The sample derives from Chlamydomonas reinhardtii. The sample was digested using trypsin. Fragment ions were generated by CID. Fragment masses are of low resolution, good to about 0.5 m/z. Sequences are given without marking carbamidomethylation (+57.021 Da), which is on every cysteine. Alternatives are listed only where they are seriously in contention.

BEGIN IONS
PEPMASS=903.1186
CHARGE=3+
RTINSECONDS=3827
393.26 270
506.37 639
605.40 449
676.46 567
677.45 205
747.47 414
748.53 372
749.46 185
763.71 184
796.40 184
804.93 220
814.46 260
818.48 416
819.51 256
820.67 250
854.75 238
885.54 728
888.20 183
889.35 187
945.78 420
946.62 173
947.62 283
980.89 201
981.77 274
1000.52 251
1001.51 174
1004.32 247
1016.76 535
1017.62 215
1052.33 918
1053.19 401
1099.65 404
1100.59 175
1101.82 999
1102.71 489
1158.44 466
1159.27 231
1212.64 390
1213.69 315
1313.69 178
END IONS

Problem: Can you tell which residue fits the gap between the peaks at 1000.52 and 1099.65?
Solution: Observed 99.13, residue mass 99.07, matched to valine (V).

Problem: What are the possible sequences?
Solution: WIDGTQIGEVITGFDQEAAAVLM[+15.9949]AR
Match probability: 99%
Runners-up: none in contention

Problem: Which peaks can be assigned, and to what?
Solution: b21++ at 1101.82 | b20++ at 1052.33 | y4 at 506.37 | y6 at 676.46 | b19++ at 1016.76 | b22++ at 1158.44 | y5 at 605.40 | b17++ at 945.78 | y8 at 818.48 | y7 at 747.47 | b10 at 1099.65 | b11 at 1212.64 | b11 M+1 at 1213.69 | y9 or y18++ at 947.62 | y3 at 393.26 | b7 at 814.46 | y8 M+1 at 819.51 | b9 at 1000.52 | y19++ at 1004.32 | y16++ at 854.75 | y15++ at 804.93 | y6 M+1 at 677.45 | b18++ at 980.89 | b12 at 1313.69 | b10 M+1 at 1100.59 | b9 M+1 at 1001.51

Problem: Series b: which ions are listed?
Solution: b7, b9, b10, b11, b12, b17, b18, b19, b20, b21 and b22.

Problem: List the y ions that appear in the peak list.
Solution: y3, y4, y5, y6, y7, y8, y15, y16 and y19.

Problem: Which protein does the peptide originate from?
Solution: Protein transport protein SEC23 (CHLRE_03g180850v5, A8JH39), residues 506 to 530.